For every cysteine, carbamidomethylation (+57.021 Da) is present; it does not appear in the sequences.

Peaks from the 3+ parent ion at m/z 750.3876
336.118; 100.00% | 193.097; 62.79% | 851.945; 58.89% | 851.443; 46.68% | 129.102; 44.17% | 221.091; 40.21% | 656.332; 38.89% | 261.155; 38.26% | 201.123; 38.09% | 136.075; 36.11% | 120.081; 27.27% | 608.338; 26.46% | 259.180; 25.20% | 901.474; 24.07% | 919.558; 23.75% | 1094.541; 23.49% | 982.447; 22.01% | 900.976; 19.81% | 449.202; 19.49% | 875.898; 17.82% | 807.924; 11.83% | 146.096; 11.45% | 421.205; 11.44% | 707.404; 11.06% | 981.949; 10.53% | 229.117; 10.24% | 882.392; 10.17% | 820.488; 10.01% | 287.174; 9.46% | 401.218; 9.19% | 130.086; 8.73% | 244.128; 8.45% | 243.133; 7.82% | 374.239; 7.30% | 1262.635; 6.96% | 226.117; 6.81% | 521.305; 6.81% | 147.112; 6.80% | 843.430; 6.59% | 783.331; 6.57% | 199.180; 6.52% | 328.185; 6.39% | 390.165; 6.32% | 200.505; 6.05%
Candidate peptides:
  GYDIVSGGTDN[Deamidated]HLVLVSFLNK (strong)
Modified residues: deamidation on N11
Explained intensity: 75%
Cleavages seen: 13 of 20
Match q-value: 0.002
Protein match: Serine hydroxymethyltransferase (glyA, B9L9J3)
Order not fixed by the main ion series: G1-Y2, G7-L13
Peak identities: 336.118 -> b3, 193.097 -> a2, 851.945 -> y16++ 13C, 851.443 -> y16++, 129.102 -> y1-H2O, 221.091 -> b2, 261.155 -> y2, 201.123 -> int DI-CO, 136.075 -> immonium Y, 120.081 -> immonium F, 608.338 -> y5, 901.474 -> y17++ 13C, 919.558 -> y8, 900.976 -> y17++, 449.202 -> b4, 807.924 -> y15++, 421.205 -> a4, 707.404 -> y6, 229.117 -> int DI, 820.488 -> y7, 130.086 -> y1-NH3, 244.128 -> y2-NH3, 374.239 -> y3, 521.305 -> y4, 147.112 -> y1, 328.185 -> int DIV

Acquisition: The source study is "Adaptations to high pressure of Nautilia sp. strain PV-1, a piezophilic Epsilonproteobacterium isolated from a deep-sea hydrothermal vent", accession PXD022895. Organism(s): Nautilia sp. PV-1. The study examines how hydrostatic pressure affects protein expression in a piezophilic, thermophilic, chemolithoautotrophic deep-sea vent bacterium. Cells were grown in a high-pressure continuous culture at high pressure (20 MPa) and low pressure, and in low-pressure batch culture, and compared by label-free spectral-counting proteomics with two biological and two technical replicates. The sample: strain: PV-1; material: cells; genome: NZ_CP026530. Enzyme: trypsin. MS instrument: Q Exactive HF.